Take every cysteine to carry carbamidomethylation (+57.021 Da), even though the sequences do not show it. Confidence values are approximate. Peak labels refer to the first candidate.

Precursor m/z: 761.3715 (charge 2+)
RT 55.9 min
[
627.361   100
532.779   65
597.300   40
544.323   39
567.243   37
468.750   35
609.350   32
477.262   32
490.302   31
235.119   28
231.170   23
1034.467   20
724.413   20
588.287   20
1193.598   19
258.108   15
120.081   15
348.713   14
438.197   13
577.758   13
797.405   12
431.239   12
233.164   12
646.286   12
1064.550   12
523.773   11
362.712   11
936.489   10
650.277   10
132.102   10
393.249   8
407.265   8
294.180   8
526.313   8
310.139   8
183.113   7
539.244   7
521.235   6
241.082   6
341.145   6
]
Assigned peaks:
132.102: y1 +I
231.170: y2 +V
797.405: y7
235.119: b2 +HP
431.239: b4 +PV
544.323: b5 +L
1034.467: b9
646.286: b11^2 +QE
526.313: b5-18
627.361: b6-98
724.413: b7-98
362.712: b7-98^2
936.489: b9-98
468.750: b9-98^2
1064.550: b10-98
532.779: b10-98^2
1193.598: b11-98
597.300: b11-98^2
258.108: int QE
294.180: int PPV
310.139: int PPD
341.145: int PDQ
407.265: int PPVL
438.197: int PPDQ
567.243: int PPDQE
Top hit: HPPVLT[+79.9663]PPDQEVI
Confidence: confident, 99%
Mods: phosphorylation on T6
Mass error: +0.5 ppm
Share of listed intensity explained: 72%
Bond coverage: 7 of 12
Protein: Isoform Beta-II of Protein kinase C beta type (PRKCB, P05771-2)
Organism: Homo sapiens
Neutral mass: 1520.728 Da
Specificity: one end was not made by the enzyme
Residues whose order the peaks leave open: H1-P2, P3-V4, P7-D9, Q10-E11

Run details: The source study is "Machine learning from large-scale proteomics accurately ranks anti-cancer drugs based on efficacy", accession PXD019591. The material is from Homo sapiens. Experimental condition: material: cancer cell line. Protease used: trypsin. Source instrument: Q Exactive Plus.